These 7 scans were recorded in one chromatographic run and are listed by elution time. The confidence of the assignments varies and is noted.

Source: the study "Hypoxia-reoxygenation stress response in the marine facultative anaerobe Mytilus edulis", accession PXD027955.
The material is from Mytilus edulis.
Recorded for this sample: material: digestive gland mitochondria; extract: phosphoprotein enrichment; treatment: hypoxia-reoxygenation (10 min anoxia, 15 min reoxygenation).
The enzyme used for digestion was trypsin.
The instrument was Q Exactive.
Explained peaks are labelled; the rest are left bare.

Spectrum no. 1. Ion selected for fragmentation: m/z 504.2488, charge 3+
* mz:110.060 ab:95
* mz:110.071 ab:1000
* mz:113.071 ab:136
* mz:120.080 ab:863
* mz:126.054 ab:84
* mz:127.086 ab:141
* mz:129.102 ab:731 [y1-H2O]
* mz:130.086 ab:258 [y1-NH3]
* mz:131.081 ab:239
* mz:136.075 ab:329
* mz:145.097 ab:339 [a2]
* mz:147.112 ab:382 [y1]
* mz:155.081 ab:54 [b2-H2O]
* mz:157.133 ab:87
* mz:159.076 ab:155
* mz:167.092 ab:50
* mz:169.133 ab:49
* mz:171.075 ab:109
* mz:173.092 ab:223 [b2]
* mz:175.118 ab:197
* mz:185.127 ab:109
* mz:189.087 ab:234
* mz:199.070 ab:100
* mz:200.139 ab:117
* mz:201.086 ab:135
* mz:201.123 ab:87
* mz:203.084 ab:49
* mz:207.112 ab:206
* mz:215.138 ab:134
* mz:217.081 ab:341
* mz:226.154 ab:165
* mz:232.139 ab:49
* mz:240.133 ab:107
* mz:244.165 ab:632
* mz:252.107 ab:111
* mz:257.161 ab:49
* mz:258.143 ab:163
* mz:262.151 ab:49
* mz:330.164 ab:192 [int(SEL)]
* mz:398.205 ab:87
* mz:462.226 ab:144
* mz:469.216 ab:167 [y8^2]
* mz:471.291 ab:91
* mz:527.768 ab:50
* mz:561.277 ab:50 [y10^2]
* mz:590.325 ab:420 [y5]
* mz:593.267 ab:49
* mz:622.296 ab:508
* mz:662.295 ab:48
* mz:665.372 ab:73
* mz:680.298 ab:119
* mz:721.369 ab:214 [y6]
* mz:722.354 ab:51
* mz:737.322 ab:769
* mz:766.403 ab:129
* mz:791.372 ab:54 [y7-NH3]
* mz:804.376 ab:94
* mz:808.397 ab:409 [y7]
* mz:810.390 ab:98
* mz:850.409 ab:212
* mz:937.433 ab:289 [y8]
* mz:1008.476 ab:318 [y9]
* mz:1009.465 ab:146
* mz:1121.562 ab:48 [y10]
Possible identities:
  ATSELAESMSAERK as its M+1 isotope 0.99
Backbone bonds with an ion: 8 of 13

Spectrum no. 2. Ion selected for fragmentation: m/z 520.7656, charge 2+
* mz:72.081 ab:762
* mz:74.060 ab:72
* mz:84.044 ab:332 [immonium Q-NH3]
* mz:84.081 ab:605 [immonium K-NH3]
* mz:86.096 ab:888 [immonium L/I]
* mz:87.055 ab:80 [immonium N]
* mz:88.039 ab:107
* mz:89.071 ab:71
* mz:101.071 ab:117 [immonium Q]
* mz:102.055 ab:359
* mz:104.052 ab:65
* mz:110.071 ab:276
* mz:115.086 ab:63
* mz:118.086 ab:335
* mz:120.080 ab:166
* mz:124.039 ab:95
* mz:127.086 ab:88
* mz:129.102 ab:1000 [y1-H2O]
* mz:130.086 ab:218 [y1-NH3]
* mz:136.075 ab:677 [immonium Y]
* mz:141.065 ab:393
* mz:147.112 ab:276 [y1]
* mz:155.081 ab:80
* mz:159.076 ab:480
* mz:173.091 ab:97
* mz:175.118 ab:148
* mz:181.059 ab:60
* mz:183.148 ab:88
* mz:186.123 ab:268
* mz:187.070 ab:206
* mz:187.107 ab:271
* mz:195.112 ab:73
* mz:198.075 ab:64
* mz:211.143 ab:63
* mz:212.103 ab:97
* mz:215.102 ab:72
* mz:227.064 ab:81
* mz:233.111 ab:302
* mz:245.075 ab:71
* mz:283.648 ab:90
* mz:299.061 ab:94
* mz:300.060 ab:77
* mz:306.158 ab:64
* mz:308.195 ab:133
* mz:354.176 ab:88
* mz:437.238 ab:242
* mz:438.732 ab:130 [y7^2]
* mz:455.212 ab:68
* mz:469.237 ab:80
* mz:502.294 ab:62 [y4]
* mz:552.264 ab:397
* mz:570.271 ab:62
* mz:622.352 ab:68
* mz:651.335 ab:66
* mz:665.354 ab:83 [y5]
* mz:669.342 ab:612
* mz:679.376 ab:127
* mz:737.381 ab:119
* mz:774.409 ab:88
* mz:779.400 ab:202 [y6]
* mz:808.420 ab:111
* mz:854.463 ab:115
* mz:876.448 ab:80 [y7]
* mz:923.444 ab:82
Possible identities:
  YPNYNQLK as its M+1 isotope 0.90
Backbone bonds with an ion: 5 of 7

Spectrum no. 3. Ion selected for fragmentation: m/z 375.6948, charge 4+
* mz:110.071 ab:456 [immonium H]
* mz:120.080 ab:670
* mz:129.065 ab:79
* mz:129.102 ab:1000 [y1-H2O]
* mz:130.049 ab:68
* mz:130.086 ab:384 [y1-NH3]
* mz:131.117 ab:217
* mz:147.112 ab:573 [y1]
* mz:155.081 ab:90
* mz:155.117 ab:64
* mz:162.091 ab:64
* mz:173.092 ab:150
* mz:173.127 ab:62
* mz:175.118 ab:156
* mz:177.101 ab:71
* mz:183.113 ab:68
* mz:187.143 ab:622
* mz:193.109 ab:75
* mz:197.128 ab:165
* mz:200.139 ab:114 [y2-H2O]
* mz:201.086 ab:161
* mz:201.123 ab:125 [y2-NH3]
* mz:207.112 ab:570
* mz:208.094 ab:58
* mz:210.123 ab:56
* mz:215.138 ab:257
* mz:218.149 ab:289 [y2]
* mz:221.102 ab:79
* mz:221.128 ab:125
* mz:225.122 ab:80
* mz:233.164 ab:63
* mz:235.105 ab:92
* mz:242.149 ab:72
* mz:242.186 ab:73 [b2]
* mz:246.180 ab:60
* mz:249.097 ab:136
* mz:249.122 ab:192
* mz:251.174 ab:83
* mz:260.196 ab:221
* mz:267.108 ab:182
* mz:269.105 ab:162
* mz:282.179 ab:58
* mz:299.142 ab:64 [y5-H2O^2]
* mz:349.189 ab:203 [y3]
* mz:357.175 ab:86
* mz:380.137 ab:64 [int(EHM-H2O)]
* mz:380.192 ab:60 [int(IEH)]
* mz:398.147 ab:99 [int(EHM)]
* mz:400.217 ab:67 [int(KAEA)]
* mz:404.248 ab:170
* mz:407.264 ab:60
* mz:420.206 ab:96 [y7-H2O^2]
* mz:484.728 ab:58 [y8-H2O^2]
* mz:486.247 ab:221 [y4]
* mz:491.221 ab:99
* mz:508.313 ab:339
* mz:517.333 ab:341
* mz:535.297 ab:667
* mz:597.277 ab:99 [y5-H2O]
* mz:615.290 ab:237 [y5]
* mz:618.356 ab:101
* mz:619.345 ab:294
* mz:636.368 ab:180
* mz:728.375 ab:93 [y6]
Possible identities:
  LKAEAEEIEHMAK as its M+1 isotope 0.99
Backbone bonds with an ion: 7 of 12

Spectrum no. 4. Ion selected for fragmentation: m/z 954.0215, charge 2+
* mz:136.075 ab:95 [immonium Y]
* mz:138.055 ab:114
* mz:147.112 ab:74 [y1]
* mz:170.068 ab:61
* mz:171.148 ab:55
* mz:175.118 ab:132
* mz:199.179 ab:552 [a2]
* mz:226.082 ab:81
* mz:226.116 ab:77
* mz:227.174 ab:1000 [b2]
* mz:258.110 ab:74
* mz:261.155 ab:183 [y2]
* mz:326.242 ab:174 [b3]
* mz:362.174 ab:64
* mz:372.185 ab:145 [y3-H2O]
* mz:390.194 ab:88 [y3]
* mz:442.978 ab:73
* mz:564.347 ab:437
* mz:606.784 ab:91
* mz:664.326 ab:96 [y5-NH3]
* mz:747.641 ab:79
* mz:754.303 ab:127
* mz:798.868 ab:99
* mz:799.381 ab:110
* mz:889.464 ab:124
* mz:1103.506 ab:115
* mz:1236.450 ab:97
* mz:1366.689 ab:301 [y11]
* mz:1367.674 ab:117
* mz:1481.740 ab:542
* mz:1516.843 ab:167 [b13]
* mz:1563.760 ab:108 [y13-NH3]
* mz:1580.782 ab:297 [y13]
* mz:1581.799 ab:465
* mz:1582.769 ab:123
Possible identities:
  LLVVDAETDRIYKENK as its M+1 isotope 0.90
Backbone bonds with an ion: 6 of 15

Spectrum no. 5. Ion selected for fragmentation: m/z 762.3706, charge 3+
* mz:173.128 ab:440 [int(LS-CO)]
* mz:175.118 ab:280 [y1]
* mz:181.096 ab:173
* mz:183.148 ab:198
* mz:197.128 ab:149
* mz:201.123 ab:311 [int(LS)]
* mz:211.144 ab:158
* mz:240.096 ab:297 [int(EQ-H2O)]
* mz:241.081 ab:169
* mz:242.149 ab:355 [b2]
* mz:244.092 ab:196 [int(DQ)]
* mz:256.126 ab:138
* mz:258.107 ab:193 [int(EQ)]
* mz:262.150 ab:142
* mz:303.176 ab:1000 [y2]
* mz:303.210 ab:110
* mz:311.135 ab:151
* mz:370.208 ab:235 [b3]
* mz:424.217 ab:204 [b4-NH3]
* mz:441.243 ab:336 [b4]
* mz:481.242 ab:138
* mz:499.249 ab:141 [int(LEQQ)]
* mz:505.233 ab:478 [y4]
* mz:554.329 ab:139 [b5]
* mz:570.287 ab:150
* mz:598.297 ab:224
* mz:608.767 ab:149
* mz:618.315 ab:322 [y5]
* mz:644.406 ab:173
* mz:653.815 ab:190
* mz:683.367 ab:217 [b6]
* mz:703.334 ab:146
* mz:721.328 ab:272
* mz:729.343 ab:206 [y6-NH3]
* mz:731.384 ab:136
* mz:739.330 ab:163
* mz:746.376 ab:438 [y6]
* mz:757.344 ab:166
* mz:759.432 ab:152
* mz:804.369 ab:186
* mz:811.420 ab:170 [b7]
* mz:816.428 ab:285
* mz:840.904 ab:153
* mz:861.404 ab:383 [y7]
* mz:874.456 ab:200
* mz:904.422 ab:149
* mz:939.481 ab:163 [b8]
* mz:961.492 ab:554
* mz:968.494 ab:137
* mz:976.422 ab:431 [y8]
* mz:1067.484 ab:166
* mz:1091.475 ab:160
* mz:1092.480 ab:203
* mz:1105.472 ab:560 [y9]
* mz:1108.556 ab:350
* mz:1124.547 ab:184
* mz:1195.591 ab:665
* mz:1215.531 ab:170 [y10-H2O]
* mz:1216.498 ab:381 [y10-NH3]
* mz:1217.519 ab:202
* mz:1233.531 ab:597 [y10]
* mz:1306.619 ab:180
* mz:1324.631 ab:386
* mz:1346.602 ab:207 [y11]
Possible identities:
  IQQALEQQIQEDDQLSDQR 0.75

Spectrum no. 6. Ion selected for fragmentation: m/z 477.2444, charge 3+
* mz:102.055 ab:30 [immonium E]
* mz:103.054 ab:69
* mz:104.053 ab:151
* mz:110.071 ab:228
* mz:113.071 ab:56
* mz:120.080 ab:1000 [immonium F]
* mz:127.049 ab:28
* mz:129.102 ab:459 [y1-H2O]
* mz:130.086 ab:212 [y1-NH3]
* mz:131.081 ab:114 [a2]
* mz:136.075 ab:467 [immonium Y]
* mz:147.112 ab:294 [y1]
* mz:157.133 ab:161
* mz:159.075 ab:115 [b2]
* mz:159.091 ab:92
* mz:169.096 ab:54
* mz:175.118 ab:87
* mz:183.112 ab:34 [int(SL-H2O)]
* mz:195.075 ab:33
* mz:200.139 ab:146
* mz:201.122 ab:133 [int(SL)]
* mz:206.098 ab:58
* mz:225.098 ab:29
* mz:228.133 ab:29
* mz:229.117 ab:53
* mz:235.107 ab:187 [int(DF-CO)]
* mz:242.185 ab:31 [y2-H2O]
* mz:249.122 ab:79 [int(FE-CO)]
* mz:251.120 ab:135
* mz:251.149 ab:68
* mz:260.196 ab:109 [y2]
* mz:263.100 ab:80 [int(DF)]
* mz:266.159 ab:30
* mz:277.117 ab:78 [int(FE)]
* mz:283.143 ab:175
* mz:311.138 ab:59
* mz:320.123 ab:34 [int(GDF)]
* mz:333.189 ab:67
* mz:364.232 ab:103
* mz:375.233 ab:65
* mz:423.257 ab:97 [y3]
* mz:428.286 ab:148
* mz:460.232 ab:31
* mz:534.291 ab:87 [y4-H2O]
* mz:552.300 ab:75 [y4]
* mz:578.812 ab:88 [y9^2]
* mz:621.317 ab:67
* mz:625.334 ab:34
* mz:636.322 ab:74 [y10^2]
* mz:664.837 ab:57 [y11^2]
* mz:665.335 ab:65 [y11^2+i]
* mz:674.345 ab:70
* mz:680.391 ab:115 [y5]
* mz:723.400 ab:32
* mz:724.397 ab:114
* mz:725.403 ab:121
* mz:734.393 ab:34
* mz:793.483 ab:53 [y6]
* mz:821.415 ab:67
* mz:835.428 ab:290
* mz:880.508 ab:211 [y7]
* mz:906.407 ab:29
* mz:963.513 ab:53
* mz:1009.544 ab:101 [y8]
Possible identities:
  TGDFESLKEYLK 0.75

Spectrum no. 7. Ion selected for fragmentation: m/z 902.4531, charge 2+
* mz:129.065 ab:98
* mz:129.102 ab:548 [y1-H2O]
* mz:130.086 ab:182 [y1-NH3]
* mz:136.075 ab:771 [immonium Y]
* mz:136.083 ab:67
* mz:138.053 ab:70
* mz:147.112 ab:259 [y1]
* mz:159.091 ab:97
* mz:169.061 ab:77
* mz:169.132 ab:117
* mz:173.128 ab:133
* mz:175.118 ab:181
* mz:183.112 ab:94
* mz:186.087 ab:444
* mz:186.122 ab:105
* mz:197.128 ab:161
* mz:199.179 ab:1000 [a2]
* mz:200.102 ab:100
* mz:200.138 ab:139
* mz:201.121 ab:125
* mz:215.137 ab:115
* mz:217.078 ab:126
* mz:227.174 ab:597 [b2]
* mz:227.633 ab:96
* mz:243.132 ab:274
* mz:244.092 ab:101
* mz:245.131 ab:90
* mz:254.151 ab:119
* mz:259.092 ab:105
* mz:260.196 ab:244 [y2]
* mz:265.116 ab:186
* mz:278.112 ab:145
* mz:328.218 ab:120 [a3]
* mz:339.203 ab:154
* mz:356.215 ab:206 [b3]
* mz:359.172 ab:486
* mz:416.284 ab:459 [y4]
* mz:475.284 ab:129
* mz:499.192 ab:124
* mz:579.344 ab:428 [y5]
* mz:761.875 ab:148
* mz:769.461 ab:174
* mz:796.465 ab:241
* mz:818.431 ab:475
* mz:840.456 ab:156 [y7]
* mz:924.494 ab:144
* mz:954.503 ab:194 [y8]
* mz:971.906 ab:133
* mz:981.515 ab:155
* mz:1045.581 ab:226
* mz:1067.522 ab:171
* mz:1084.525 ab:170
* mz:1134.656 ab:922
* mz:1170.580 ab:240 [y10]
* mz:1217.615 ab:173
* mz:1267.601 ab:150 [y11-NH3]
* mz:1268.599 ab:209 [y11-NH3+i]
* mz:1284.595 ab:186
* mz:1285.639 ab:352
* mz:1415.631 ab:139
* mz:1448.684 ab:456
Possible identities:
  LLEYNSENFNYGVIK as its M+1 isotope 0.99
Backbone bonds with an ion: 9 of 14